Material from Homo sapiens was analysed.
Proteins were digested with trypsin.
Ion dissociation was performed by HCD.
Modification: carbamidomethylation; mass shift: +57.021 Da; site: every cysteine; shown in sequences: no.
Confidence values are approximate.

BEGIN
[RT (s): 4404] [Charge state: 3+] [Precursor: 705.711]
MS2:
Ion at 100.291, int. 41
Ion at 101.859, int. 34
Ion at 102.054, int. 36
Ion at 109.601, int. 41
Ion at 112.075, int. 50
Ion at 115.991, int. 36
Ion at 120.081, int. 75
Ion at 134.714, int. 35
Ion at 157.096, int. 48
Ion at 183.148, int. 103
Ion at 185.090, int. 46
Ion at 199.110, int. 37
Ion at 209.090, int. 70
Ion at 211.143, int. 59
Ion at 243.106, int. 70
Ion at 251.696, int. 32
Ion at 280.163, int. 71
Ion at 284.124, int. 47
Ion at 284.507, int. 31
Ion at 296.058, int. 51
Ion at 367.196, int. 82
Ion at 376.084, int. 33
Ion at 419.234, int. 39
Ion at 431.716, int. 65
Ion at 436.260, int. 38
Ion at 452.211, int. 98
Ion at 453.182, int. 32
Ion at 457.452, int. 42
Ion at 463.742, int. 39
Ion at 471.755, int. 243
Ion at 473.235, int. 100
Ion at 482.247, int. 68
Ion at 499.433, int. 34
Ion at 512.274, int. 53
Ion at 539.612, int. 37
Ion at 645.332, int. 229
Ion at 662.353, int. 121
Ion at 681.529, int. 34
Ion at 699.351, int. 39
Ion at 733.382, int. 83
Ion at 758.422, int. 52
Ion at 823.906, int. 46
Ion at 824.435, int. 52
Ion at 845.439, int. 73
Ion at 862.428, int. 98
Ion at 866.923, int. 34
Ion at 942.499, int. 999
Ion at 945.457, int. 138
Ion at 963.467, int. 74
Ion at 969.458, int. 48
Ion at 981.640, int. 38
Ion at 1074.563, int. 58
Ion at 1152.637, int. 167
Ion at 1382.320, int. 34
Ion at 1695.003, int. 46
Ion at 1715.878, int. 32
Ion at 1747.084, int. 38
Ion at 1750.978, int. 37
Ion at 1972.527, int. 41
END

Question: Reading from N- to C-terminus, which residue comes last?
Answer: Arginine, i.e. R.

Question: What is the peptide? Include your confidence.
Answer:
* (ac)-PSPQPLAETPIPSLPEFPR - high

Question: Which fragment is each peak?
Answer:
m/z 419.234: y3
m/z 645.332: y5
m/z 758.422: y6
m/z 845.439: y7
m/z 942.499: y8
m/z 471.755: y8²⁺
m/z 1152.637: y10
m/z 452.211: b4
m/z 662.353: b6
m/z 733.382: b7
m/z 862.428: b8
m/z 963.467: b9
m/z 209.090: b2-H2O
m/z 945.457: b9-H2O
m/z 112.075: a1
m/z 199.110: a2
m/z 157.096: int(SP-CO)
m/z 183.148: int(PL-CO)
m/z 185.090: int(SP)
m/z 211.143: int(PL)
m/z 102.054: imm E
m/z 120.081: imm F

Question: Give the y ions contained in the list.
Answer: y3, y5, y6, y7, y8 and y10.